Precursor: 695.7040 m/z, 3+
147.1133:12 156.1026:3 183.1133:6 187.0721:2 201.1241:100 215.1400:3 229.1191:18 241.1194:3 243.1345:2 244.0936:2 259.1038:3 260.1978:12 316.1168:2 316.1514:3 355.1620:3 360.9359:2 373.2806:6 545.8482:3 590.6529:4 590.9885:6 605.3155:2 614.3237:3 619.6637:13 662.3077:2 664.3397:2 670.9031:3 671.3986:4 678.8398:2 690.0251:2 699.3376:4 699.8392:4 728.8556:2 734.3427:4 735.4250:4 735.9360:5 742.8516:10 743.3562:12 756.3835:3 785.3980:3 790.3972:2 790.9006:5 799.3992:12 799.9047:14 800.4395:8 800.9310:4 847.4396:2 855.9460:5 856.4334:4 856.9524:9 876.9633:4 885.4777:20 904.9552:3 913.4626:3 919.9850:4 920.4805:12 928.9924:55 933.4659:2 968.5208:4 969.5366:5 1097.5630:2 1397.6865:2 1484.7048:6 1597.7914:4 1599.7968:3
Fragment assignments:
| m/z | ion |
|---|---|
| 147.1133 | y1 +K |
| 260.1978 | y2 +L |
| 373.2806 | y3 +I |
| 670.9031 | y11^2+ |
| 735.4250 | y12^2+ +E |
| 885.4777 | y15^2+ +GNE |
| 590.6529 | y15^3+ |
| 928.9924 | y16^2+ +S |
| 619.6637 | y16^3+ |
| 229.1191 | b2 +DL |
| 316.1514 | b3 +S |
| 913.4626 | b16^2+ |
| 876.9633 | y15-NH3^2+ |
| 919.9850 | y16-H2O^2+ |
| 920.4805 | y16-NH3^2+ |
| 355.1620 | b4-H2O |
| 201.1241 | a2 |
| 690.0251 | p-NH3^3+ |
| 215.1400 | int LE-CO |
| 241.1194 | int PE[Methyl] |
| 243.1345 | int LE |
| 244.0936 | int NE |
| 259.1038 | int SGN |
| 590.9885 | y15^3+ isotope |
| 671.3986 | y11^2+ isotope |
ID: DLSGNEESKRPE[Methyl]NLEILK - very low; else DLSGNEESKRPENLE[Methyl]ILK - very low
Measured neutral mass: 2084.090 Da

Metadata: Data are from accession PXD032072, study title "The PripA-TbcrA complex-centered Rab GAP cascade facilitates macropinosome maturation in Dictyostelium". The analysed material came from Dictyostelium discoideum. The peptides come from proteins digested with trypsin. The instrument in this experiment was Q Exactive; ions were fragmented by HCD.